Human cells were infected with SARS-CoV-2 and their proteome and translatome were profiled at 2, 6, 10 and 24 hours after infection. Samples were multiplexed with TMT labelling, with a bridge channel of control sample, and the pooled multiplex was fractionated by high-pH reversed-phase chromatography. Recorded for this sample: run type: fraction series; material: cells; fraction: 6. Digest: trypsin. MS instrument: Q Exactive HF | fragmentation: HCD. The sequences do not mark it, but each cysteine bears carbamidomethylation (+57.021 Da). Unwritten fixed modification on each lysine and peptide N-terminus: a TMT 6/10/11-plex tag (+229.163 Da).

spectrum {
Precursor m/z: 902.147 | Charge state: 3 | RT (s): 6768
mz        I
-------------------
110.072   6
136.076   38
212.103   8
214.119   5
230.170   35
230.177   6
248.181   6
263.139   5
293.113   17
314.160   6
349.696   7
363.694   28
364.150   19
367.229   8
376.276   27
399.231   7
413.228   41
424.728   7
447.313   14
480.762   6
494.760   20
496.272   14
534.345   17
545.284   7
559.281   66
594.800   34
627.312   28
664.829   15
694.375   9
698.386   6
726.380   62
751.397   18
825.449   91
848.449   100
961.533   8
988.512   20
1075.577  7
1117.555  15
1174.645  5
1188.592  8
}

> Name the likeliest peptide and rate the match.
HEMVVYEAASAIVNLPGCSAK (secure)

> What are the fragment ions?
376.276 (y1); 447.313 (y2); 534.345 (y3); 694.375 (y4); 751.397 (y5); 848.449 (y6); 424.728 (y6++); 961.533 (y7); 1075.577 (y8); 1174.645 (y9); 367.229 (b1); 496.272 (b2); 627.312 (b3); 314.160 (b3++); 726.380 (b4); 363.694 (b4++); 825.449 (b5); 413.228 (b5++); 988.512 (b6); 494.760 (b6++); 1117.555 (b7); 559.281 (b7++); 1188.592 (b8); 594.800 (b8++); 664.829 (b10-H2O++); 698.386 (a4); 214.119 (int VN); 263.139 (int VY); 293.113 (int YE); 364.150 (int YEA); 110.072 (immonium H); 136.076 (immonium Y); 230.170 (cleaved tag)

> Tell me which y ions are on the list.
y1, y2, y3, y4, y5, y6, y7, y8 and y9.